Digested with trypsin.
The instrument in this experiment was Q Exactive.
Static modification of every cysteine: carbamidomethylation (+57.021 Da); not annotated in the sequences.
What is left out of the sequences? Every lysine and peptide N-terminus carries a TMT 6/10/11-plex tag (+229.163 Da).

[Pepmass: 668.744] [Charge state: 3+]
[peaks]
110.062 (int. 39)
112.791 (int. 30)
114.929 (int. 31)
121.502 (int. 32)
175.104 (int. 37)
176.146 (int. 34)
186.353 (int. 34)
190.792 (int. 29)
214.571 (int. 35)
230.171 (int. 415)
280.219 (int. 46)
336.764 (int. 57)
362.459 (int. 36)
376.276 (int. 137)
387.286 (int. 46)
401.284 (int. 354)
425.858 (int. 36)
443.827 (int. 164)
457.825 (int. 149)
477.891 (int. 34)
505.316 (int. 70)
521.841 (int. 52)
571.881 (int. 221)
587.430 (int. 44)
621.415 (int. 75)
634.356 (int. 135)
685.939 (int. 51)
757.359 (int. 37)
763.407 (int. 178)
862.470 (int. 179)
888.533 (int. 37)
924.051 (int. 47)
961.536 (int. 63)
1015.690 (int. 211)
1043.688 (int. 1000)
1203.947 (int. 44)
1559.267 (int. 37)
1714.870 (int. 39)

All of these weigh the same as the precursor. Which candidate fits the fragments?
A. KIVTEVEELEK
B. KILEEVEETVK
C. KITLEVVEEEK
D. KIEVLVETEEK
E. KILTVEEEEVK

The answer is C. Matched b and y ions per candidate: 3 for A, 2 for B, 13 for C, 5 for D and 5 for E.

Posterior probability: 99%
Ions assigned: y(1) 376.276, y(2) 505.316, y(3) 634.356, y(4) 763.407, y(5) 862.470, y(6) 961.536, b(1) 587.430, b(3)^2+ 401.284, b(4)^2+ 457.825, b(5) 1043.688, b(6)^2+ 571.881, b(7)^2+ 621.415, b(8)^2+ 685.939, a(5) 1015.690, intact tag 230.171